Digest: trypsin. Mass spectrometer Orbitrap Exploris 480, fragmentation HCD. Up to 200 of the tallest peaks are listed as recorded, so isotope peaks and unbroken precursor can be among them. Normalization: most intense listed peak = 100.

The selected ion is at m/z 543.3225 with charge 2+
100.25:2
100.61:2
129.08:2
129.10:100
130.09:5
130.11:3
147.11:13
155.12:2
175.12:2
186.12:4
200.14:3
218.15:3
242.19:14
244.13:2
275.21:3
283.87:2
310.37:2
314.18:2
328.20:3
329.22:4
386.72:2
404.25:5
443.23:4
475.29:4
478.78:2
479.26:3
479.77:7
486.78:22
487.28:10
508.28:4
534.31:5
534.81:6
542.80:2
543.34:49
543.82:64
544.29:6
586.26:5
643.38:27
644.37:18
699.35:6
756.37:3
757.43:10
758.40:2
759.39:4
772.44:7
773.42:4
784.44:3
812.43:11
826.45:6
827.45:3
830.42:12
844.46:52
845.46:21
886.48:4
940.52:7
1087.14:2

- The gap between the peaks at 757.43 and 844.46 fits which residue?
  The observed gap, 87.03, agrees with the residue mass of serine (S), 87.03.

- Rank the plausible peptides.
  {"LKSNPAAGSLK": 0.99}

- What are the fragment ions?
  129.10  y1-H2O
130.09  y1-NH3
130.11  y1-H2O M+1
147.11  y1
242.19  b2
329.22  b3
404.25  y4
475.29  y5
486.78  y10++
487.28  y10++ M+1
534.31  parent-H2O++
534.81  parent-NH3++
643.38  y7
757.43  y8
826.45  b9
827.45  b9 M+1
844.46  y9
845.46  y9 M+1
Another precursor seems to contribute: AGKADPESIAK (2+, m/z 543.80): y2 218.15, b4 328.20, b5 443.23, y6 644.37, y7 759.39